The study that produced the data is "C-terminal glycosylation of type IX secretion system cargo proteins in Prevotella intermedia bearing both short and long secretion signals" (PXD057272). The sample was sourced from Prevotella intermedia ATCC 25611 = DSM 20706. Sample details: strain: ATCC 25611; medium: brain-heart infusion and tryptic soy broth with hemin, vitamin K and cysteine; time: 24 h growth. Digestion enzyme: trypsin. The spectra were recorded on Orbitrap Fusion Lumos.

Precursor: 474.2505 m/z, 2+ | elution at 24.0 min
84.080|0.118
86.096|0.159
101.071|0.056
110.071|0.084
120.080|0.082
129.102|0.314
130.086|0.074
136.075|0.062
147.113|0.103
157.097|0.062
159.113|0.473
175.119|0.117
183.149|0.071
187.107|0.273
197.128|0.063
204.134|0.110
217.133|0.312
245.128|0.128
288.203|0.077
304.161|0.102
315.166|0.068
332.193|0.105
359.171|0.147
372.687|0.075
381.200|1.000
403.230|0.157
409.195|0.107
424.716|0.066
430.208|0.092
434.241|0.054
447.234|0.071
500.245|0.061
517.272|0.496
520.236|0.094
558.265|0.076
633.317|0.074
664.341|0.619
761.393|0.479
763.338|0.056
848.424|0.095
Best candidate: VSPFNAQGK (confidence 99%)
PTMs: none
Formula: C42H66N12O13
Monoisotopic mass: 946.4872 Da
Precursor mass error: -0.8 ppm
Bonds covered: 8 of 8
Protein: Peptide chain release factor 2 (prfB, A0A0S3UK89)
Species: Prevotella intermedia
Marked peaks:
- y1, 147.113
- y2, 204.134
- y3, 332.193
- y4, 403.230
- y5, 517.272
- y6, 664.341
- y7, 761.393
- y7 2+, 381.200
- y8, 848.424
- y8 2+, 424.716
- b2, 187.107
- y1-H2O, 129.102
- y1-NH3, 130.086
- y3-NH3, 315.166
- y5-NH3, 500.245
- y7-NH3 2+, 372.687
- a2, 159.113
- internal PF-CO, 217.133
- internal PF, 245.128
- internal PFN, 359.171
- internal PFNA, 430.208
- internal PFNAQ, 558.265
- K-NH3 immonium, 84.080
- Q immonium, 101.071
- F immonium, 120.080